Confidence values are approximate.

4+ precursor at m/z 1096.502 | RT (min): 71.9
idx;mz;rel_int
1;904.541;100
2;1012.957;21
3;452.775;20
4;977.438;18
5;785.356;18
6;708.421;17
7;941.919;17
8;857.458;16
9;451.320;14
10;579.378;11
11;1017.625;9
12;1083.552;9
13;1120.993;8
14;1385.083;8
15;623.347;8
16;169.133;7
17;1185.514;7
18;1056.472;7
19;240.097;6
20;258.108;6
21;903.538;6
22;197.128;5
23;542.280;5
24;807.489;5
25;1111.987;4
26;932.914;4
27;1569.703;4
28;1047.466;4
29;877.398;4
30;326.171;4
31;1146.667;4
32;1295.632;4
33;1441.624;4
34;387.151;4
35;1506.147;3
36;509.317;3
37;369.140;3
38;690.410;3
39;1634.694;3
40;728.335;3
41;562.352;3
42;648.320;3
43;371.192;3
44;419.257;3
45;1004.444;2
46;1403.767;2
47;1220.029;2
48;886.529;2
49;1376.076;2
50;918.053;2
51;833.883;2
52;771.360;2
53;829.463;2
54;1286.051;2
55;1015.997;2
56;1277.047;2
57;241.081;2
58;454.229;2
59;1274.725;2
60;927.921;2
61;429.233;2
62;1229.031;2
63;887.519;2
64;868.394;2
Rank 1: (+304.21)-NGFPHPEPDC(+57.02)NPSEAASEESNS(+79.97)EIEQEIPVEQK(+304.21)
Match probability: 0.65
Also possible: (+304.21)-NGFPHPEPDC(+57.02)NPSEAASEES(+79.97)NSEIEQEIPVEQK(+304.21), probability 0.30
The peaks do not settle the modification site.
Observed mass: 4381.979 Da
Identified fragments, taking the likeliest candidate: 451.320 = y1 | 579.378 = y2 | 708.421 = y3 | 807.489 = y4 | 904.541 = y5 | 452.775 = y5++ | 1017.625 = y6 | 509.317 = y6++ | 1146.667 = y7 | 1274.725 = y8 | 1403.767 = y9 | 419.257 = b1 | 623.347 = b3 | 857.458 = b5 | 429.233 = b5++ | 1083.552 = b7 | 542.280 = b7++ | 1295.632 = b9 | 648.320 = b9++ | 728.335 = b10++ | 1569.703 = b11 | 785.356 = b11++ | 833.883 = b12++ | 877.398 = b13++ | 941.919 = b14++ | 977.438 = b15++ | 1012.957 = b16++ | 1056.472 = b17++ | 1120.993 = b18++ | 1185.514 = b19++ | 1229.031 = b20++ | 1286.051 = b21++ | 562.352 = y2-NH3 | 690.410 = y3-H2O | 886.529 = y5-H2O | 887.519 = y5-NH3 | 868.394 = b13-H2O++ | 932.914 = b14-H2O++ | 1004.444 = b16-NH3++ | 1047.466 = b17-H2O++ | 1111.987 = b18-H2O++ | 1220.029 = b20-H2O++ | 1277.047 = b21-H2O++ | 1385.083 = b23-H3PO4++ | 1441.624 = b24-H3PO4++ | 1506.147 = b25-H3PO4++ | 1634.694 = b27-H3PO4++ | 829.463 = a5 | 169.133 = internal-PV-CO | 197.128 = internal-PV | 240.097 = internal-EQ-H2O | 258.108 = internal-EQ | 326.171 = internal-PVE | 369.140 = internal-EQE-H2O | 371.192 = internal-IEQ | 387.151 = internal-EQE | 454.229 = internal-PVEQ

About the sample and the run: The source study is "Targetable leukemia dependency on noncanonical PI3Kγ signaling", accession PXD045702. Biological source: Homo sapiens. Experimental condition: extract: phosphopeptide enrichment (Fe-NTA). Cleavage enzyme: trypsin. The fragmentation method was HCD, and the measurements were made on Orbitrap Fusion Lumos.